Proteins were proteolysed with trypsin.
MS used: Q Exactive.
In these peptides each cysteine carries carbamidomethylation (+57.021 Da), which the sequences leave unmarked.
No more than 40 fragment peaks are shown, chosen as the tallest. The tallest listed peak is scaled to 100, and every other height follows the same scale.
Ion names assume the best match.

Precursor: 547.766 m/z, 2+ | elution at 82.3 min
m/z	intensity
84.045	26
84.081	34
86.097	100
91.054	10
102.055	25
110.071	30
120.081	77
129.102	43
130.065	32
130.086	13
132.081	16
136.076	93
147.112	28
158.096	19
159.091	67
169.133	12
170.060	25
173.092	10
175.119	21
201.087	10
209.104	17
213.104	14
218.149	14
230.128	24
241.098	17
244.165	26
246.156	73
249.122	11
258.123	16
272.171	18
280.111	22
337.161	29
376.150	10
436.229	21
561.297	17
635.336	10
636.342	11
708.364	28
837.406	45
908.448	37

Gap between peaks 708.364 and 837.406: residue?
The distance between the peaks is 129.042, which fits the residue mass of glutamate (E), 129.043.

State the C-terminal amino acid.
Residue: lysine (K).

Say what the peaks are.
84.05 (immonium E-H2O); 84.08 (immonium K-NH3); 102.06 (immonium E); 120.08 (immonium F); 129.10 (y_1-H2O); 130.09 (y_1-NH3); 147.11 (y_1); 159.09 (immonium W); 230.13 (a_2); 258.12 (b_2); 708.36 (y_5); 837.41 (y_6); 908.45 (y_7)

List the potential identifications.
* WAEEERFK [99%]

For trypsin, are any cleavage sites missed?
Cleavage was missed after R6, for a total of 1.

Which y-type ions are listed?
y1, y5, y6 and y7.

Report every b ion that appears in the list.
b2.